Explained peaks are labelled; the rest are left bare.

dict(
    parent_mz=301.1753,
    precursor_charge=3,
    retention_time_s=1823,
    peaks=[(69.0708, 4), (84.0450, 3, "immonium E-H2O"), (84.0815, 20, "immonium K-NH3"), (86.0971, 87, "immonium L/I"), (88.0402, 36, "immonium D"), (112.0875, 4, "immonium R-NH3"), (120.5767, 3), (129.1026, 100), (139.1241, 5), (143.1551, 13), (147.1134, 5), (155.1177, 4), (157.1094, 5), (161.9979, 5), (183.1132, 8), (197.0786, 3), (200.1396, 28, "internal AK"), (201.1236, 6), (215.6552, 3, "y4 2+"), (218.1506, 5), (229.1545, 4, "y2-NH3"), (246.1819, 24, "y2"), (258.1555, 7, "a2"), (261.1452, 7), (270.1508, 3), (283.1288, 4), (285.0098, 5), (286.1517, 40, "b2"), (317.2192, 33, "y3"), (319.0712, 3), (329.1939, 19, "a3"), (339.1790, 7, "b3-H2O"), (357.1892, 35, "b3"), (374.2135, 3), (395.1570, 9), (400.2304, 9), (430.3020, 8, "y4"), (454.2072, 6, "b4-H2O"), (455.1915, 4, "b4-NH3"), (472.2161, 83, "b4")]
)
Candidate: READLAKV
Reliability: confident, 99%
Molecular formula: C38H68N12O13
Calculated monoisotopic mass: 900.5029 Da
Mass error: +1.3 ppm
Matched intensity: 68%
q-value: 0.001
Measured neutral mass: 900.504 Da

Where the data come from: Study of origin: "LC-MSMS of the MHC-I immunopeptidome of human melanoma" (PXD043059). Organism(s): Homo sapiens. Sample conditions: extract: MHC class I immunoprecipitated peptides. Sample preparation did not include digestion with a protease. The instrument in this experiment was orbitrap.